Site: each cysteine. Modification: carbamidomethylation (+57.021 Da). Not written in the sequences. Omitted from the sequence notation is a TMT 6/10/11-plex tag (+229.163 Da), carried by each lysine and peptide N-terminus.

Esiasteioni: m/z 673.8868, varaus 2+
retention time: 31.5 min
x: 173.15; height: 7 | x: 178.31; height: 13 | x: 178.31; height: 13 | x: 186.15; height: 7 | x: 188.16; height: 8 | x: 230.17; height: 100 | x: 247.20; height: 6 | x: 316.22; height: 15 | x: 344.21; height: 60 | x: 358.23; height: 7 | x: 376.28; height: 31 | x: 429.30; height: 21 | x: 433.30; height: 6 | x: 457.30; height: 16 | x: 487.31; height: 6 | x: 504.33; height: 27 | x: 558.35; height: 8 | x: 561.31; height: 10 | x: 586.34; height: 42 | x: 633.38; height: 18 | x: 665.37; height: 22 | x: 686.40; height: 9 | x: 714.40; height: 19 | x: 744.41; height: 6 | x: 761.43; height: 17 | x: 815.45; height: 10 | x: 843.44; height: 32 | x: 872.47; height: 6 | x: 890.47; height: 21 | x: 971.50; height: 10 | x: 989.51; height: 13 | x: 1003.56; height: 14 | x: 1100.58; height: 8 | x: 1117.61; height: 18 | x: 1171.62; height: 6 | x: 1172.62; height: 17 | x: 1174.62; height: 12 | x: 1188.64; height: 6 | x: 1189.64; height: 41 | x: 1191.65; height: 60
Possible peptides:
* NIEQEQK (0.99)
Precursor mass error: -1.2 ppm
Bond coverage: 6 of 6
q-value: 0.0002
Peak annotations: 376.28: y1, 504.33: y2, 633.38: y3, 761.43: y4, 890.47: y5, 1003.56: y6, 344.21: b1, 457.30: b2, 586.34: b3, 714.40: b4, 843.44: b5, 971.50: b6, 487.31: y2-NH3, 744.41: y4-NH3, 872.47: y5-H2O, 316.22: a1, 429.30: a2, 558.35: a3, 686.40: a4, 815.45: a5, 665.37: precursor-NH3++, 230.17: whole tag

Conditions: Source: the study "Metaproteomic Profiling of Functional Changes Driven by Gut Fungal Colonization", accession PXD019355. The sample was sourced from Mus musculus. Jejunal tissue lysed by bead-beating, trypsin digested, TMT 6-plex labelled, C18 nanoLC 120 min gradient, Orbitrap Fusion Lumos with MS2 and MS3 (SPS) acquisition. Sample conditions: material: jejunal tissue. enzyme=trypsin. The spectra come from Orbitrap Fusion Lumos, and fragmentation was by HCD.